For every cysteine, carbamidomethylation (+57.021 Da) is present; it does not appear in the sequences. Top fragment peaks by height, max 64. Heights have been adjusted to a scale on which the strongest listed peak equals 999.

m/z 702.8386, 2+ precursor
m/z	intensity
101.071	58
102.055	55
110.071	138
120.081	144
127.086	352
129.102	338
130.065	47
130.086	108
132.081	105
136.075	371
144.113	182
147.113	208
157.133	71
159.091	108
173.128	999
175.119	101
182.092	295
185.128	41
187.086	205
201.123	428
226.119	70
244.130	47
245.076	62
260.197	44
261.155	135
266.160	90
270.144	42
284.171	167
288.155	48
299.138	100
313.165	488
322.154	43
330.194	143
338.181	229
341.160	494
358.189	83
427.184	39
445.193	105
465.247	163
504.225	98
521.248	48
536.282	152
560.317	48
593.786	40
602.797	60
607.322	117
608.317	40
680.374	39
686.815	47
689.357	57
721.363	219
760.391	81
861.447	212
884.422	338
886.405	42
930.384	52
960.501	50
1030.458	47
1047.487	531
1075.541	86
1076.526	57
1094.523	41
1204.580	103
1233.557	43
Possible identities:
1. [Carbamyl]-KWYYNAAGFNK	high, 99%
Modified residues: carbamylation on the N-terminus
Elemental formula: C67H89N17O17
Calculated mass: 1403.6622 Da
Source protein: Cytochrome b-c1 complex subunit 7 (UQCRB, P14927)
Measured neutral mass: 1403.663 Da
Order not shown by the fragments: G8-F9
Ions assigned: y1 at 147.113, y2 at 261.155, y4 at 465.247, y5 at 536.282, y6 at 607.322, y7 at 721.363, y8 at 884.422, y9 at 1047.487, y10 at 1233.557, b2 at 358.189, b3 at 521.248, y1-H2O at 129.102, y1-NH3 at 130.086, y2-NH3 at 244.130, y9-NH3 at 1030.458, b2-NH3 at 341.160, b3-NH3 at 504.225, a1 at 144.113, a2 at 330.194, Imm-F at 120.081, Imm-Y at 136.075, Imm-W at 159.091
Further peaks fit a co-eluting peptide: SLEDVTAEYIHK/2 at m/z 702.85, with b2 at 201.123, y2 at 284.171, b4 at 445.193, y4 at 560.317, y5 at 689.357, y7 at 861.447, y9 at 1075.541, y10 at 1204.580

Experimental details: The specimen is from Homo sapiens. The sample was digested using trypsin. The fragmentation method was HCD.